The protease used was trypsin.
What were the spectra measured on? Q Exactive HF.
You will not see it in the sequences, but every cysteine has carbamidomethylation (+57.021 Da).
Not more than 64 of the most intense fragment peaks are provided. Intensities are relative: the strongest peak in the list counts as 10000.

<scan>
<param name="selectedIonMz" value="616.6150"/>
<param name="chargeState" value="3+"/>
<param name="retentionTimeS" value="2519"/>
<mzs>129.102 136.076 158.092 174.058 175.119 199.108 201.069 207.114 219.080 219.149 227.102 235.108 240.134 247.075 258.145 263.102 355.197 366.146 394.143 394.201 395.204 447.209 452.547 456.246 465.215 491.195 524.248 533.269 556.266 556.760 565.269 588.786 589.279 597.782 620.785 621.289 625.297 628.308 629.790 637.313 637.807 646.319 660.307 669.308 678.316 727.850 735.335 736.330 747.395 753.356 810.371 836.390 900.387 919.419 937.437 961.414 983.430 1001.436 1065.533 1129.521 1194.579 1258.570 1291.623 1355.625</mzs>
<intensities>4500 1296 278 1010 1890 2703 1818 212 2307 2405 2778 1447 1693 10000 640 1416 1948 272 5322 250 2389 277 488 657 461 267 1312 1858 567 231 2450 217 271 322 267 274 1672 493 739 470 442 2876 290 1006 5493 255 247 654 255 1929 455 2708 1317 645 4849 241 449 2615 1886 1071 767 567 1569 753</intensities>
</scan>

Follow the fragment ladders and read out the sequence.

The neutral mass is 1846.823 Da for the 3+ precursor at m/z 616.6150.

The y series is read from the C-terminus and starts from water plus a proton (19.018):
y1 175.119: +156.101 = R
y3 395.204: +220.085 = a gap that fits G + Y (order open)
y4 524.248: +129.044 = E
y5 625.297: +101.049 = T
y6 753.356: +128.059 = Q
y7 900.387: +147.031 = M(+15.99)
y8 1001.436: +101.049 = T
y9 1129.521: +128.085 = K
y10 1258.570: +129.049 = E
y11 1355.625: +97.055 = P
Delta (MH+ - last y): 492.21 = a gap (residues unknown)

b series, read from the N-terminus, starting from a proton (1.007):
b2 247.075: +246.068 = a gap that fits D + M (order open)
b3 394.143: +147.068 = F

The complement of y 1355.625 lies 99.07 from b 394.143: V

Putting the steps together: (246.068 Da)FVPEKTM[Oxidation]QTE(220.085 Da)R. This is not a full sequence.

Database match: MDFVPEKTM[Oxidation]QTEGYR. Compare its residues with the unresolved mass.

MD accounts for the 246.068 gap (calc. 246.067).
GY accounts for the 220.085 gap (calc. 220.085).
Whole peptide: calculated 1846.823 Da, measured 1846.823.

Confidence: 99%
Interpreted peaks: 136.08 -> Y immonium, 158.09 -> y1-NH3, 175.12 -> y1, 199.11 -> int PE-CO, 219.08 -> a2, 227.10 -> int PE, 235.11 -> int DF-CO, 240.13 -> int EK-H2O, 247.08 -> b2, 258.15 -> int EK, 263.10 -> int DF, 355.20 -> int PEK, 366.15 -> a3, 394.14 -> b3, 395.20 -> y3, 456.25 -> int PEKT, 524.25 -> y4, 533.27 -> y9-CH4SO²⁺, 556.27 -> y9-H2O²⁺, 556.76 -> y9-NH3²⁺, 565.27 -> y9²⁺, 620.79 -> y10-H2O²⁺, 621.29 -> y10-H2O²⁺+i, 625.30 -> y5, 629.79 -> y10²⁺, 646.32 -> y11-CH4SO²⁺, 669.31 -> y11-H2O²⁺, 678.32 -> y11²⁺, 727.85 -> y12²⁺, 735.34 -> y6-H2O, 736.33 -> y6-NH3, 753.36 -> y6, 836.39 -> y7-CH4SO, 900.39 -> y7, 937.44 -> y8-CH4SO, 983.43 -> y8-H2O, 1001.44 -> y8, 1065.53 -> y9-CH4SO, 1129.52 -> y9, 1194.58 -> y10-CH4SO, 1258.57 -> y10, 1291.62 -> y11-CH4SO, 1355.63 -> y11